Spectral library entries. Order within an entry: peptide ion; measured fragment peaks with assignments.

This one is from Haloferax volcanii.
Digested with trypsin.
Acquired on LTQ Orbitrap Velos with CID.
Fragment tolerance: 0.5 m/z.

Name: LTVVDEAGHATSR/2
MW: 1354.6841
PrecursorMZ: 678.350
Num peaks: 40
296.36 12 b3-H2O
434.39 16 y4
461.18 12
472.44 30 y9++
522.03 19 y10++
571.54 77 y5
572.72 13 y5 13C
581.10 12
592.32 40
596.08 16
605.38 23
611.11 12
619.89 20
622.24 25 y12++
627.24 11
628.20 59 y6
629.15 36
629.89 16
630.81 12
632.67 16
635.22 24
638.81 35
643.20 26
646.47 15
649.69 22
650.71 12
699.64 49 y7
700.54 17 y7 13C
702.65 22
714.72 18
726.58 10
751.20 11
791.83 16
805.72 13
828.60 25 y8
829.62 19
943.54 100 y9
944.56 43 y9 13C
1042.71 22 y10
1141.91 15 y11
How sure: firm

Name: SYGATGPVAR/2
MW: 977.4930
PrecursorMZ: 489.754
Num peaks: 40
223.13 48 a2
251.14 28 b2
308.15 21 b3
351.29 11 a4
355.63 24
356.34 12
361.32 8 b4-H2O
379.21 23 b4
403.96 37
411.47 9
438.02 8
441.20 7
442.42 36 y4
444.42 12
445.44 15
446.63 15
451.72 20
453.11 7
457.97 14
460.93 12
462.24 31 b5-H2O
463.24 12 b5-H2O 13C
499.41 63 y5
500.38 11 y5 13C
519.33 10 b6-H2O
537.44 9 b6
582.49 9
600.42 82 y6
601.47 19 y6 13C
602.68 10
604.50 7
608.95 9
627.44 8
631.54 7
671.52 7 y7
710.60 20
711.52 8
728.52 100 y8
729.49 38 y8 13C
747.54 16
How sure: firm

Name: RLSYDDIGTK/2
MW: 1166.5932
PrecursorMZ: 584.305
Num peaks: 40
248.11 5 y2
305.28 10 y3
350.41 3
400.34 7 y4-H2O
418.28 56 y4
419.31 11 y4 13C
487.33 5
504.14 3
511.05 4
520.47 3 b4
521.51 9
525.20 13
533.36 11 y5
534.52 3 y5 13C
544.52 4
555.19 14
557.45 4
632.19 8
635.41 22 b5
636.34 4 b5 13C
696.49 14
699.45 13
700.53 9
701.58 4
732.46 5 b6-H2O
733.41 8 b6-NH3
734.33 3 b6-NH3 13C
740.52 4
750.41 100 b6
751.40 30 b6 13C
781.38 5
863.49 16 b7
864.58 4 b7 13C
870.61 6
871.57 5
920.54 12 b8
921.63 6 b8 13C
1003.64 4 b9-H2O
1021.68 9 b9
1022.58 4 b9 13C
How sure: firm